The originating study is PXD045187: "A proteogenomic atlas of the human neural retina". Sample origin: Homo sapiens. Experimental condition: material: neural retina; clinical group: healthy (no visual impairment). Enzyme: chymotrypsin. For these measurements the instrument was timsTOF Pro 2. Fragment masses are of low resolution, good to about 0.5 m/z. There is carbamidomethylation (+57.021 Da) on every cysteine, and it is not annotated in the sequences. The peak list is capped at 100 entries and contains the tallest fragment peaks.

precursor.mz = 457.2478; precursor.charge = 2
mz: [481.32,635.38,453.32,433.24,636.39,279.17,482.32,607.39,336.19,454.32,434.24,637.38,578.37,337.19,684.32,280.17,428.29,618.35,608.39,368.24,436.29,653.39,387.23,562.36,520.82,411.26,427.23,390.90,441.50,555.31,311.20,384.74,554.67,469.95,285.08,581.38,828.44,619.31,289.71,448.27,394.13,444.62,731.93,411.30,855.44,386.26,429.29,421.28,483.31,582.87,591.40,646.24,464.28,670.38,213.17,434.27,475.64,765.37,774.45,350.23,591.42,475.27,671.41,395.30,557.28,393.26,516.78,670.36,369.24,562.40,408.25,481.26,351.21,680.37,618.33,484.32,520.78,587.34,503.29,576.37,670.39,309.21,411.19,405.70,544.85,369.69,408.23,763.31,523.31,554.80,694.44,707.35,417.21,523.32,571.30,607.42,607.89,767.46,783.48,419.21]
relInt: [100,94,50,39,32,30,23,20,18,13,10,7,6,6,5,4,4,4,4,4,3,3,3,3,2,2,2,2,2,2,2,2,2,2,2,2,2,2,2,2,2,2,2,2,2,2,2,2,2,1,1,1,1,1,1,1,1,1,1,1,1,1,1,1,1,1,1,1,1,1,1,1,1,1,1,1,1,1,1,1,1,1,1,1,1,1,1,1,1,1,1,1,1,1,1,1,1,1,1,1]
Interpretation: RVGPAPGPY [55%]; RGGPLPGPY [25%]; something unlisted [20%]
Different peptides fit this precursor.
Fragment assignments for the leading candidate: 279.17 is y2 +PY | 336.19 is y3 +G | 433.24 is y4 +P | 481.32 is b5 | 578.37 is b6 +P | 635.38 is b7 +G | 618.35 is b7-NH3 | 453.32 is a5 | 607.39 is a7 | 434.24 is y4 isotope | 482.32 is b5 isotope | 619.31 is b7-NH3 isotope | 636.39 is b7 isotope